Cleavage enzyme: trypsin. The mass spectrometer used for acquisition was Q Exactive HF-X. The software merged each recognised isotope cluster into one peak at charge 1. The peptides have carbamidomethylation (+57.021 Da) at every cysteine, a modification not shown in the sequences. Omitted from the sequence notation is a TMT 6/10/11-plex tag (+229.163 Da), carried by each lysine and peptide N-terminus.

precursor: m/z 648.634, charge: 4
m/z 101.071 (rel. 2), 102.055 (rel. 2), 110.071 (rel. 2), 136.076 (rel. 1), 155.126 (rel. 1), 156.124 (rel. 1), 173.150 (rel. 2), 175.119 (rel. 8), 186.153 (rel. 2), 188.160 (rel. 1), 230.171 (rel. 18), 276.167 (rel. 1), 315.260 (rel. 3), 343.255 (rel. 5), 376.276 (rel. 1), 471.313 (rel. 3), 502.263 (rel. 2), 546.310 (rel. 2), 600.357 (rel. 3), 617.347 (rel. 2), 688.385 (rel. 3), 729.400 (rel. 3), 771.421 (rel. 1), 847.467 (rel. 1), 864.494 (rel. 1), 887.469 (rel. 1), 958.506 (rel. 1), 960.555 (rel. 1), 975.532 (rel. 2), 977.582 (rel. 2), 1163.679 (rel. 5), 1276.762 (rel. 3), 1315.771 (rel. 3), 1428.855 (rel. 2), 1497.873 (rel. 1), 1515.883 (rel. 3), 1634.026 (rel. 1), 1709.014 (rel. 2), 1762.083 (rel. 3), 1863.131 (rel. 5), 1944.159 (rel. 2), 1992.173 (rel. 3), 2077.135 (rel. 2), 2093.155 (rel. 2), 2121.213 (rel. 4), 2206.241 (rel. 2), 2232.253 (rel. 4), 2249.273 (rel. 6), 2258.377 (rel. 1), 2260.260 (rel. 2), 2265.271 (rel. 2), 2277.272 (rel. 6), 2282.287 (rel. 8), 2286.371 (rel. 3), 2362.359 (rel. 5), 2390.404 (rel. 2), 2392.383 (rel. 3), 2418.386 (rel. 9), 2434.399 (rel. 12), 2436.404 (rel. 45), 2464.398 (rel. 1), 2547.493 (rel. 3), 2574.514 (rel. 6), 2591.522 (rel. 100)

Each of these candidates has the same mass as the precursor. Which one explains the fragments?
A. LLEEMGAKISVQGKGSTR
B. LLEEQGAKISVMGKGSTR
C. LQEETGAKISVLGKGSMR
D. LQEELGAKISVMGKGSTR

Answer: C
How many b and y ions does each candidate match? 4 for A, 4 for B, 21 for C and 10 for D.

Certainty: near certain, 99%
Fragment matches: 101.071 is imm(Q); 102.055 is imm(E); 175.119 is y1; 230.171 is tag ion; 315.260 is a1; 343.255 is b1; 471.313 is b2; 600.357 is b3; 729.400 is b4; 847.467 is y6-NH3; 864.494 is y6; 887.469 is b6; 958.506 is b7; 960.555 is y7-NH3; 977.582 is y7; 1163.679 is y9; 1276.762 is y10; 1315.771 is b8; 1428.855 is b9; 1497.873 is b10-H2O; 1515.883 is b10; 1634.026 is y11; 1762.083 is y13; 1863.131 is y14; 1992.173 is y15; 2121.213 is y16; 2232.253 is y17-NH3; 2249.273 is y17; 2258.377 is a16; 2286.371 is b16; 2591.522 is prec